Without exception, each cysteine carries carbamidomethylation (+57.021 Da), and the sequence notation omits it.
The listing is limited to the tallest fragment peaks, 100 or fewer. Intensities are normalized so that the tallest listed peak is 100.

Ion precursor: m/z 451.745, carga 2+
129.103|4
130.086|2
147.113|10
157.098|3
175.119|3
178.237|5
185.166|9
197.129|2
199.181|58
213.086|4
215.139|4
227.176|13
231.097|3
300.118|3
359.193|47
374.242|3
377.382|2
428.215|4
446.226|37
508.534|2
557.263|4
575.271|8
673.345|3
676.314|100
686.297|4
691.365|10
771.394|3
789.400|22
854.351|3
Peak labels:
ion	m/z
y1	147.113
y3	359.193
y4	446.226
y5	575.271
y6	676.314
y7	789.400
b2	227.176
y1-H2O	129.103
y1-NH3	130.086
y4-H2O	428.215
y5-H2O	557.263
y7-H2O	771.394
a2	199.181
internal LT-H2O	197.129
internal PD	213.086
internal LT	215.139
internal TE	231.097
internal SPD	300.118
Candidate: LLTESPDK
Reliability: 99%
PTMs: none; Explained intensity: 88%; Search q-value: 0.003

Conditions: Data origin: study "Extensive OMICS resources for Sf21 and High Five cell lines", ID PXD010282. The study covers Spodoptera frugiperda and Trichoplusia ni. The sample: strain: High Five; material: cells; extract: tryptic peptides, high pH reversed-phase prefractionated; method: MaxQuant Andromeda peak list, HCD FTMS. Digest: trypsin. These are deconvoluted peaks, so an ion of higher charge, the precursor included, can appear at its 1+ m/z.